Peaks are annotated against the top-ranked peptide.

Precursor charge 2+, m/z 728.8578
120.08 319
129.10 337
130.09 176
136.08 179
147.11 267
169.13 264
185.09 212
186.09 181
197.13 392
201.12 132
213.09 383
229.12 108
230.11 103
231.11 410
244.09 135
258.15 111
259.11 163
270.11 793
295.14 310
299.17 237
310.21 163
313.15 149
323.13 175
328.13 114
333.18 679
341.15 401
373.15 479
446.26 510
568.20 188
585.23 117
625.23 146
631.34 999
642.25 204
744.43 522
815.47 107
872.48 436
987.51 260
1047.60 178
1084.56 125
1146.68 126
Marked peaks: 631.34 y6; 270.11 int PDG; 333.18 y3; 744.43 y7; 446.26 y4; 373.15 b3; 872.48 y9; 231.11 a2; 341.15 int PDGA; 213.09 int PD; 129.10 y1-H2O; 120.08 imm F; 147.11 y1; 987.51 y10; 299.17 int IGQ; 185.09 int PD-CO; 642.25 b6; 568.20 b5-NH3; 186.09 int GQ; 130.09 y1-NH3; 259.11 b2; 625.23 b6-NH3; 244.09 int DGA; 1084.56 y11; 585.23 b5; 258.15 y2-H2O; 815.47 y8
Top hit: (pyro)-QFNPDGAIGQIGEK
Conf.: 99%
PTMs: cyclisation to pyroglutamate on the N-terminus; Precursor error: +1.1 ppm; Bonds covered: 10 of 13; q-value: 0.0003; Neutral mass: 1455.701 Da; Stretches of unproven order: Q1-F2, G9-Q10, G12-E13

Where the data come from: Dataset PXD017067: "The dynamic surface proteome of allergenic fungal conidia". Live conidia washed in ammonium bicarbonate, shaved with trypsin for 5 min, filtered and dried; secreted proteins purified by C4 SPE and digested. Nano-RSLC C18 reversed-phase, Q Exactive Plus/HF, positive mode, Top10 DDA with HCD. Proteins were digested with trypsin.